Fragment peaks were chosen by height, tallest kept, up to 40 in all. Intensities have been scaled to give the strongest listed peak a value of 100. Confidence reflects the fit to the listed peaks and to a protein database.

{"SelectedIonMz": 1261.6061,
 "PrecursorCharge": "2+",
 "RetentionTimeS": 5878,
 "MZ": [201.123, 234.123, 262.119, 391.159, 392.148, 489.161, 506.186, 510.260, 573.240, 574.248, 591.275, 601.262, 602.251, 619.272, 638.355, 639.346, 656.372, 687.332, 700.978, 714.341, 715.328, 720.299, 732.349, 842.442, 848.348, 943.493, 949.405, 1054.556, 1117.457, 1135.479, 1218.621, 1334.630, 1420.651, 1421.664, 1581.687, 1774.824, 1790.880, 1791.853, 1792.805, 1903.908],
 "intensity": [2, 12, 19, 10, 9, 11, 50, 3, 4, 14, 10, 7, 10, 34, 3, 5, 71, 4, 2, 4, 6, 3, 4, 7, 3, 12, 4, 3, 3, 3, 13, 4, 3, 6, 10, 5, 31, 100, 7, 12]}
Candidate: NFEDILPLC(+57.02)SDFQTWPNNALK (prob. 90%)
PTMs: carbamidomethylation on C9
Precursor error: +1.1 ppm
Bond coverage: 9 of 20
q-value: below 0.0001
Protein: Uncharacterized protein (SMACR_07145, A0A8S8ZIV7)
Position in protein: 237-257
Order not shown by the fragments: N1-F2, P7-D11, F12-Q13, P16-K21
Peak annotations: {"234.12": "a2", "262.12": "b2", "391.16": "b3", "489.16": "b4-NH3", "506.19": "b4", "591.28": "a5", "601.26": "b5-H2O", "602.25": "b5-NH3", "619.27": "b5", "639.35": "y6-NH3", "656.37": "y6", "714.34": "b6-H2O", "715.33": "b6-NH3", "720.30": "PLC(+57.02)SDF internal", "732.35": "b6", "842.44": "y7", "943.49": "y8", "1218.62": "y10", "1790.88": "y15", "1903.91": "y16"}

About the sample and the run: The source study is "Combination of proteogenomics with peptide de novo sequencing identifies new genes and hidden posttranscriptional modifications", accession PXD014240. Derived from Sordaria macrospora. Digest: trypsin.